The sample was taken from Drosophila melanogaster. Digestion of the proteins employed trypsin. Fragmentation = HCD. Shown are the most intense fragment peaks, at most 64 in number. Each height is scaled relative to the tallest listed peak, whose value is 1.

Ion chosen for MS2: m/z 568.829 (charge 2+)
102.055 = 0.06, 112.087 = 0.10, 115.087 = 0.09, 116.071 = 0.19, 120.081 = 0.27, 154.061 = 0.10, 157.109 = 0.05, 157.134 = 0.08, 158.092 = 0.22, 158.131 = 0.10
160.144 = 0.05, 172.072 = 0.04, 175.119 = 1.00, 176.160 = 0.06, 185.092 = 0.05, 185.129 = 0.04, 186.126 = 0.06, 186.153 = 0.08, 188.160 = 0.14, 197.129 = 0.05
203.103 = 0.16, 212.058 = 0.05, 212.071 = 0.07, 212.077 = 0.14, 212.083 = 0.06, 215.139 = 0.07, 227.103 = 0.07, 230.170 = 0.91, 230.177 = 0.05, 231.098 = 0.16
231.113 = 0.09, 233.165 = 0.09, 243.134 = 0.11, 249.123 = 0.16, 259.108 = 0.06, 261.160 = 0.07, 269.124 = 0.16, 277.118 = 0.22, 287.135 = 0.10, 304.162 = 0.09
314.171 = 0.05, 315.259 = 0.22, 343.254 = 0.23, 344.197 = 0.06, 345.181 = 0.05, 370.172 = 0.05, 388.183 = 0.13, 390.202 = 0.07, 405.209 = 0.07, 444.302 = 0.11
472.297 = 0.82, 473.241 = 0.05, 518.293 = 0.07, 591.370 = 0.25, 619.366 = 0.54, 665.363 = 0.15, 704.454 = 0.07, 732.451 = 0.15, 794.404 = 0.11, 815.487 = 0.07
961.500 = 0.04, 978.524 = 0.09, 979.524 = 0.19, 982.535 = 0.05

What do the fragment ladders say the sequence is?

Taking the precursor at m/z 568.829 with its charge of 2+, we get a neutral mass of 1135.643 Da.

For the y series, read from the C-terminus and start from water plus a proton (19.018):
y1 175.119: +156.101 = R
y2 304.162: +129.043 = E
y3 405.209: +101.047 = T
y4 518.293: +113.084 = L/I
y5 665.363: +147.070 = F
y6 794.404: +129.041 = E
From the last y ion up to MH+: 342.25 = L/I with the terminal +229.16

b-ion ladder, read starting at the N-terminus, from a single proton (1.007):
b1 343.254: +342.247 = L/I with the terminal +229.16
b2 472.297: +129.043 = E
b3 619.366: +147.069 = F
b4 732.451: +113.085 = L/I
Beyond the last b ion, up to the whole peptide (MH+, less water): 386.19 = residues not identified by this step

The matched peptide is [TMT6plex]-IEFLTER, calculated mass 1135.644 Da. Telling L from I takes more than these masses.

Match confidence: near certain
Assigned peaks: {"102.055": "immonium E", "112.087": "immonium R-NH3", "120.081": "immonium F", "157.109": "y1-H2O", "158.092": "y1-NH3", "175.119": "y1", "197.129": "internal-LT-H2O", "203.103": "internal-TE-CO", "215.139": "internal-LT", "230.170": "whole tag", "231.098": "internal-TE", "233.165": "internal-FL-CO", "249.123": "internal-EF-CO", "259.108": "internal-EF-H2O", "261.160": "internal-FL", "277.118": "internal-EF", "287.135": "y2-NH3", "304.162": "y2", "315.259": "a1", "343.254": "b1", "388.183": "y3-NH3", "390.202": "internal-EFL", "405.209": "y3", "444.302": "a2", "472.297": "b2", "518.293": "y4", "591.370": "a3", "619.366": "b3", "665.363": "y5", "704.454": "a4", "732.451": "b4", "794.404": "y6", "815.487": "b5-H2O"}